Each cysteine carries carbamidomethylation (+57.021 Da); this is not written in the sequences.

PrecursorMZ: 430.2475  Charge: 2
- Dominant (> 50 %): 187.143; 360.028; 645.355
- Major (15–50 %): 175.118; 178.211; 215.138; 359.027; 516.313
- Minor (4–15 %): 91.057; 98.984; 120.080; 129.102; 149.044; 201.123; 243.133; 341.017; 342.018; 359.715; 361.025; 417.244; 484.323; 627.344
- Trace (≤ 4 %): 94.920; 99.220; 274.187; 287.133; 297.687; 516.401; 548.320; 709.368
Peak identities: 187.143 (a2), 645.355 (y5), 516.313 (y4), 215.138 (b2), 175.118 (y1), 417.244 (y3), 627.344 (y5-H2O), 243.133 (int LE), 287.133 (y2-NH3)
Best match: TLEVLER
Chance of being right: 0.95
Close rivals: none close
Intensity explained: 55%
Protein match: ATPases involved in chromosome partitioning (MSMEI_0949, I7G4I1)
Organism: Mycolicibacterium smegmatis
Measured neutral mass: 858.480 Da
Residues whose order the peaks leave open: T1-L2, L5-E6

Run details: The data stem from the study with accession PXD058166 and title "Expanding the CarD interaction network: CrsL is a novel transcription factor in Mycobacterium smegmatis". This one is from Mycolicibacterium smegmatis. The sample: material: cells; genotype: ApeB-FLAG; treatment: anhydrotetracycline induction; dose: 10 ng/mL anhydrotetracycline; time: stationary phase (24 h); medium: Middlebrook 7H9 with 0.2% glycerol and 0.05% Tween 80; extract: anti-FLAG immunoprecipitation eluate. The proteins underwent trypsin digestion. How were the spectra acquired? On Orbitrap Fusion Lumos, using HCD.